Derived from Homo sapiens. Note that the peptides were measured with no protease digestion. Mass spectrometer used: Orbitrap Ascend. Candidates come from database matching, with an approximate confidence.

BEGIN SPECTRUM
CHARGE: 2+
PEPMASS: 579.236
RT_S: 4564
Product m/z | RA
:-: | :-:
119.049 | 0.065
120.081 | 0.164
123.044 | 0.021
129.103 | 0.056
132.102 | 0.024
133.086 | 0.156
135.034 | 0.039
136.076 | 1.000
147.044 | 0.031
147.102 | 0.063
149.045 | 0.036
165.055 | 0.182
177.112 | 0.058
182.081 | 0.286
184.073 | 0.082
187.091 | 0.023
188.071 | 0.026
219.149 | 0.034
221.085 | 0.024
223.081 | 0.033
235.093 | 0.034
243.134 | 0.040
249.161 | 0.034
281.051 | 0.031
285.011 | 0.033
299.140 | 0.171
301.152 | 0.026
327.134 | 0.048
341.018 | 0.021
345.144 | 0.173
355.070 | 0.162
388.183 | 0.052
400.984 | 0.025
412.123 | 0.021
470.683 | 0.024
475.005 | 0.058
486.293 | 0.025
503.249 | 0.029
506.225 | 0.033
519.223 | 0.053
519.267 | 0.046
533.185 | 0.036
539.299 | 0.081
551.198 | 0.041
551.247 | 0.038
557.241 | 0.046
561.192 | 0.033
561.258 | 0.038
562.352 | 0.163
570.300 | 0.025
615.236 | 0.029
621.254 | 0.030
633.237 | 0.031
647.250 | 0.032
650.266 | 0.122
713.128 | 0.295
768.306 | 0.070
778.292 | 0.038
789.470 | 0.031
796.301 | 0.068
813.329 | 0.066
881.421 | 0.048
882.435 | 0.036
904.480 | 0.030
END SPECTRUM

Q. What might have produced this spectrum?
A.
  MMSSNVYYY	99%

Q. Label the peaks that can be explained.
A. 182.081: y1 | 345.144: y2 | 551.198: b5 | 650.266: b6 | 813.329: b7 | 327.134: y2-H2O | 533.185: b5-H2O | 633.237: b6-NH3 | 796.301: b7-NH3 | 235.093: a2 | 301.152: internal SNV | 388.183: internal SSNV | 136.076: imm(Y)

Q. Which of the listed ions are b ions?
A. b5, b6 and b7.